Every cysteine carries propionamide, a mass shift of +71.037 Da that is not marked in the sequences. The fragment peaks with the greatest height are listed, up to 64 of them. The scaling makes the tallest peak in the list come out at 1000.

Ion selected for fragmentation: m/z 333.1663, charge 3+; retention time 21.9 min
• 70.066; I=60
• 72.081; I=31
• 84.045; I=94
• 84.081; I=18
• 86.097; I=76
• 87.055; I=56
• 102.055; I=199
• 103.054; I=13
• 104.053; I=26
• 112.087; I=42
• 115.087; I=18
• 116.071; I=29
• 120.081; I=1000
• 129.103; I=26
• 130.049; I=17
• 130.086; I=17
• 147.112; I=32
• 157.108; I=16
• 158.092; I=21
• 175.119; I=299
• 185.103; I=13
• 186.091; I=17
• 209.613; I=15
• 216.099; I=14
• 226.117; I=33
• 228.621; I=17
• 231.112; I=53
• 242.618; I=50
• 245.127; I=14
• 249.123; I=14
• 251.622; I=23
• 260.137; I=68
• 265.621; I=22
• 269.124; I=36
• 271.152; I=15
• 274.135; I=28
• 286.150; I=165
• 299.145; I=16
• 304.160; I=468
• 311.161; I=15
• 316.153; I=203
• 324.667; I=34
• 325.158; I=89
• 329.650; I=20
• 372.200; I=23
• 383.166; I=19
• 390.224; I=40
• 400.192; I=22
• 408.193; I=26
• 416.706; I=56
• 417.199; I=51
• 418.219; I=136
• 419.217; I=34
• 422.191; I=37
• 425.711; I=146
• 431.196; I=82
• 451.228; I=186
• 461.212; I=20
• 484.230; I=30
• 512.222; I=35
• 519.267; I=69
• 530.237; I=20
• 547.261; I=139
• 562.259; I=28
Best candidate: FRNEFER - 0.98
PTMs: none; Formula: C44H64N14O13; Calculated mass: 996.4777 Da; Bonds covered: 5 of 6; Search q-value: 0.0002; Organism: Bos taurus; Precursor neutral mass: 996.477 Da; Order taken from the database: R2-N3
Annotation: 175.119: y1 | 304.160: y2 | 451.228: y3 | 226.117: y3^2 | 425.711: y6^2 | 418.219: b3 | 209.613: b3^2 | 547.261: b4 | 274.135: b4^2 | 157.108: y1-18 | 158.092: y1-17 | 286.150: y2-18 | 562.259: y4-18 | 416.706: y6-18^2 | 417.199: y6-17^2 | 530.237: b4-17 | 265.621: b4-17^2 | 390.224: a3 | 519.267: a4 | 271.152: int RN | 400.192: int RNE | 84.045: imm(E-18) | 87.055: imm(N) | 102.055: imm(E) | 112.087: imm(R-17) | 120.081: imm(F)

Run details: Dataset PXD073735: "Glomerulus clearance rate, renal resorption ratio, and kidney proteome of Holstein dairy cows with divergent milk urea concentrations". Sample: Bos taurus. Sample conditions: strain: German Holstein; material: kidney cortex and medulla; medium: total mixed ration, 15% crude protein. The enzyme used for digestion was trypsin. Note that the instrument was Q Exactive HF.